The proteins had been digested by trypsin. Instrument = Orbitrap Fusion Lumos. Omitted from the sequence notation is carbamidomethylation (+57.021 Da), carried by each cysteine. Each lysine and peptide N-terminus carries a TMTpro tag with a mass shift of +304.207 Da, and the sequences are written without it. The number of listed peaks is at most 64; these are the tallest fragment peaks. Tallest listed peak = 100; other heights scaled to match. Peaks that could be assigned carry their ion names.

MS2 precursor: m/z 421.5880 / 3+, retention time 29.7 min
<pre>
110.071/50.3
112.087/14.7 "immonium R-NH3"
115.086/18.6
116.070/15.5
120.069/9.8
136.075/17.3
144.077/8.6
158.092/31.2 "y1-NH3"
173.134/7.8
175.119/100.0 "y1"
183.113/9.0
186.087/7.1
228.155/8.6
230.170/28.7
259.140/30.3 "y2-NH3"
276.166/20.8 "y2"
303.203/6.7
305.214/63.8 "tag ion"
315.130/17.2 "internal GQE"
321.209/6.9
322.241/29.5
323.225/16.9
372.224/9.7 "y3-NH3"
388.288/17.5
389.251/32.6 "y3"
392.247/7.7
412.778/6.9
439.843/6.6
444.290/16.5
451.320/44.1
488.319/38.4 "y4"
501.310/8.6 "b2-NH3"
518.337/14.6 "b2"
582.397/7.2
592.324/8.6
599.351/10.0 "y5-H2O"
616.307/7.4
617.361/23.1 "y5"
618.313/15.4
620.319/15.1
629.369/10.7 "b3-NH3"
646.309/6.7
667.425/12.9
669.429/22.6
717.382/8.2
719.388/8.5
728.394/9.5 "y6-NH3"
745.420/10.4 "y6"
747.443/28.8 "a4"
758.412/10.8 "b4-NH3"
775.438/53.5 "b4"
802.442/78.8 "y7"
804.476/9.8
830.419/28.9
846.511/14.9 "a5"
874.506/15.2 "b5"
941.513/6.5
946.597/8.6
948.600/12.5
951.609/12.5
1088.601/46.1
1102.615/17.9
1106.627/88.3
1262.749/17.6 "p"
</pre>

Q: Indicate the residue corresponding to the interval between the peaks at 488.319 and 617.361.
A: The match is glutamate (E): gap 129.042, residue mass 129.043.

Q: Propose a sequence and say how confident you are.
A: {"RGQEVLTR": "99%"}

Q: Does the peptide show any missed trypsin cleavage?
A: The chain stayed uncut after R1, which makes 1.

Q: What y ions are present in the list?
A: y1, y2, y3, y4, y5, y6 and y7.